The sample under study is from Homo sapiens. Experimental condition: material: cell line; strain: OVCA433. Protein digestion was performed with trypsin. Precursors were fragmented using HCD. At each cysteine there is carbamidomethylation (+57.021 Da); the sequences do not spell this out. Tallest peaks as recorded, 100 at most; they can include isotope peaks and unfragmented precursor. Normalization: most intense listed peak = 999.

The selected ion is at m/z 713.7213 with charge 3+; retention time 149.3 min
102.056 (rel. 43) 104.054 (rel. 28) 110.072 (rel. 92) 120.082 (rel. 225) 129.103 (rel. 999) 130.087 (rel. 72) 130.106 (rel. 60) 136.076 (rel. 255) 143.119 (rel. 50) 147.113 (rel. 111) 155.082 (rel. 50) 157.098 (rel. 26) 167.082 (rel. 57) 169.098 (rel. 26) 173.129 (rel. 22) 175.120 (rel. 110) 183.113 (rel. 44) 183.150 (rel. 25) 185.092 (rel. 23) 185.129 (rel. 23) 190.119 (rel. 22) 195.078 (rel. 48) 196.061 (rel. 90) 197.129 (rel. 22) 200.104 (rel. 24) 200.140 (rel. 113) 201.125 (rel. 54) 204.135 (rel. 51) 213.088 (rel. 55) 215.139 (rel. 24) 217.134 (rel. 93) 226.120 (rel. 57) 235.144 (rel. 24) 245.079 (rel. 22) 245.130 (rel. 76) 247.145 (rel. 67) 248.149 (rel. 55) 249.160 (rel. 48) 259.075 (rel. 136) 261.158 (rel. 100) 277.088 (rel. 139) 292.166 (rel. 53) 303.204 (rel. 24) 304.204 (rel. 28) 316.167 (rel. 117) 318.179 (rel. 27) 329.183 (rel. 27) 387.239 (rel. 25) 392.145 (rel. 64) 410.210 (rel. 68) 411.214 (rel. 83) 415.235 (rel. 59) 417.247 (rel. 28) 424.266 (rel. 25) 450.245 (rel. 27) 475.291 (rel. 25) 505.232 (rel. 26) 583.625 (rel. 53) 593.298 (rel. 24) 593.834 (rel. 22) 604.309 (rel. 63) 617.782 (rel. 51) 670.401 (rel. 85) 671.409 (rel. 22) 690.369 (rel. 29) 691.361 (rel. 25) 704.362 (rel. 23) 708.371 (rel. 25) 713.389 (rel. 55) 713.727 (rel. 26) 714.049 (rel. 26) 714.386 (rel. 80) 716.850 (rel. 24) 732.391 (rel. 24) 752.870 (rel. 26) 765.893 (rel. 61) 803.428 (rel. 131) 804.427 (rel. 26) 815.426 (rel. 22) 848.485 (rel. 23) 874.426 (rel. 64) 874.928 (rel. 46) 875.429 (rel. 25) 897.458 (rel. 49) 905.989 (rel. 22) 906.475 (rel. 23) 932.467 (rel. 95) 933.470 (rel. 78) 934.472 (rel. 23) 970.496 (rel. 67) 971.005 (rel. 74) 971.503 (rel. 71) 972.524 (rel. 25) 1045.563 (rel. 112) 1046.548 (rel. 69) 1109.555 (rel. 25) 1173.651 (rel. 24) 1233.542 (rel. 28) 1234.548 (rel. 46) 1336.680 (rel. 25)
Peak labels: imm(E) 102.056, imm(F) 120.082, y1-H2O 129.103, y1-NH3 130.087, y1-H2O 13C 130.106, imm(Y) 136.076, y1 147.113, b2-NH3 183.113, b2 200.140, y2 261.158, b3 329.183, internal-EDF 392.145, y4 475.291, internal-EDFL 505.232, b6 704.362, y6 732.391, b7 803.428, b7 13C 804.427, y14(2+) 848.485, y15-NH3(2+) 897.458, y15(2+) 905.989, y8 932.467, y8 13C 933.470, y8 13C2 934.472, y16(2+) 970.496, y16(2+) 13C 971.005, y16(2+) 13C2 971.503, y9 1045.563, y10 1173.651
ID: AKEDFLVYKLEAQETLNK
Chance of being right: 99%
PTMs: none
Chemical formula: C97H155N23O31
Backbone bonds with an ion: 12 of 17
Protein: Golgi integral membrane protein 4 (GOLIM4, O00461)
Order taken from the database: A1-K2, F5-L6, E11-A12, Q13-E14, T15-L16